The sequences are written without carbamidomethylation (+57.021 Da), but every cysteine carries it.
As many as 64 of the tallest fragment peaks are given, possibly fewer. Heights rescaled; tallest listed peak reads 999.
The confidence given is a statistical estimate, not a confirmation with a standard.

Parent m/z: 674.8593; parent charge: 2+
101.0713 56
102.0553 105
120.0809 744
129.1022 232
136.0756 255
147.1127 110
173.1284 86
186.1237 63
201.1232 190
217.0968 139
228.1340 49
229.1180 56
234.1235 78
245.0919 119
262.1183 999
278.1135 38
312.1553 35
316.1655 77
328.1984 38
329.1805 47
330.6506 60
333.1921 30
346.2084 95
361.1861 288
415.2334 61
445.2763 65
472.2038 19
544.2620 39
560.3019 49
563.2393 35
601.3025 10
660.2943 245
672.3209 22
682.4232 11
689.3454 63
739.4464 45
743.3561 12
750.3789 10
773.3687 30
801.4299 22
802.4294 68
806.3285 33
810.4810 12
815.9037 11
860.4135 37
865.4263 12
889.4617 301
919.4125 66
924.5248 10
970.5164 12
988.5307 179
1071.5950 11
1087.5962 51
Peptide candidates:
* FNVVSLEDVQAK (very high)
Modifications: none
Formula: C60H97N15O20
Precursor mass error: +0.5 ppm
Share of listed intensity explained: 72%
Backbone bonds with an ion: 9 of 11
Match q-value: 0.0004
Assignments: Q immonium = 101.0713 | E immonium = 102.0553 | F immonium = 120.0809 | y1-H2O = 129.1022 | y1 = 147.1127 | y2-NH3 = 201.1232 | internal VQ = 228.1340 | a2 = 234.1235 | b2-NH3 = 245.0919 | b2 = 262.1183 | y3-H2O = 328.1984 | y3-NH3 = 329.1805 | a3 = 333.1921 | y3 = 346.2084 | b3 = 361.1861 | y4 = 445.2763 | internal EDVQ = 472.2038 | y5 = 560.3019 | y6-NH3 = 672.3209 | y6 = 689.3454 | y7 = 802.4294 | y8 = 889.4617 | y9-H2O = 970.5164 | y9 = 988.5307 | y10 = 1087.5962

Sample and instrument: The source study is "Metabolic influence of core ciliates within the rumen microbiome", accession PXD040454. Sample species: Capra hircus. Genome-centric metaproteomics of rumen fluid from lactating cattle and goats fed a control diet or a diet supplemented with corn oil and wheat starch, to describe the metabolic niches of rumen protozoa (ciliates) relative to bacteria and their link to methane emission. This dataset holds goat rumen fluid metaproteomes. Conditions of this sample: material: rumen fluid. Proteolysis was carried out with trypsin. Instrument | Q Exactive HF.